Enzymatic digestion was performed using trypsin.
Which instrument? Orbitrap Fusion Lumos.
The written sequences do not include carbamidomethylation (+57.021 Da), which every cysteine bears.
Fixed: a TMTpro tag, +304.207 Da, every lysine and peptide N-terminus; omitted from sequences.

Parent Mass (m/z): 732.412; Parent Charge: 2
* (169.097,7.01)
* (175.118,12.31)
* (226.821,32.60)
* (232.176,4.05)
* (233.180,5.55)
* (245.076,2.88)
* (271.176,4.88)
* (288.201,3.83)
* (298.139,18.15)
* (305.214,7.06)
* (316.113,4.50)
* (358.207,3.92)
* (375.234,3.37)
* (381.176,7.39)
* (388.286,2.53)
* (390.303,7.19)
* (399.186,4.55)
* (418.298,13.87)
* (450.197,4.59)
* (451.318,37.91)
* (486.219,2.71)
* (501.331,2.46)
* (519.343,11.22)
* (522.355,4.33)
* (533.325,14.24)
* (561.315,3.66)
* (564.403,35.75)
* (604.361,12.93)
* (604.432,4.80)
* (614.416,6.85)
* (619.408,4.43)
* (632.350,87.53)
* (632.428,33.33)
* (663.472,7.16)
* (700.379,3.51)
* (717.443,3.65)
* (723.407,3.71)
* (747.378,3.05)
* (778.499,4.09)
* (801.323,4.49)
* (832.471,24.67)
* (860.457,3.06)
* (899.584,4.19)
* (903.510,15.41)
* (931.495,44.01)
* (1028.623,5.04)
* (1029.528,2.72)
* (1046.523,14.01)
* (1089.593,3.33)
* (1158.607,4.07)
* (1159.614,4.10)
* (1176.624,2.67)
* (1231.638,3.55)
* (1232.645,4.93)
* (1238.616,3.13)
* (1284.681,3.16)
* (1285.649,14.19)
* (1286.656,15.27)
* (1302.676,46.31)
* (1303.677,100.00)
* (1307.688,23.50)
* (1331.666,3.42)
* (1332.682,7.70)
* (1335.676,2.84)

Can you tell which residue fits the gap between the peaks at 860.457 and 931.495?
For a gap of 71.038, the match is alanine (A), with residue mass 71.037.

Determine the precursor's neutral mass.
1462.809 Da; that is (m/z − 1.00728) times 2.

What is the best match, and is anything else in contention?
LDAIDAWSIR [very strong]

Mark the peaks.
| m/z | ion |
|---|---|
| 632.350 | y5 |
| 931.495 | y8 |
| 832.471 | b5 |
| 903.510 | b6 |
| 533.325 | b2 |
| 1046.523 | y9 |
| 418.298 | b1 |
| 604.361 | b3 |
| 175.118 | y1 |
| 390.303 | a1 |
| 305.214 | whole tag |
| 271.176 | y2-17 |
| 1159.614 | b8-18 iso1 |
| 1158.607 | b8-18 |
| 358.207 | y3-17 |
| 288.201 | y2 |
| 723.407 | parent-18^2 |
| 561.315 | y4 |
| 717.443 | b4 |
| 375.234 | y3 |
| 1089.593 | b7 |
| 860.457 | y7 |
| 747.378 | y6 |
| 1176.624 | b8 |

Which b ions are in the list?
b1, b2, b3, b4, b5, b6, b7 and b8.

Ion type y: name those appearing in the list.
y1, y2, y3, y4, y5, y6, y7, y8 and y9.

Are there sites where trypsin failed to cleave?
No site was missed.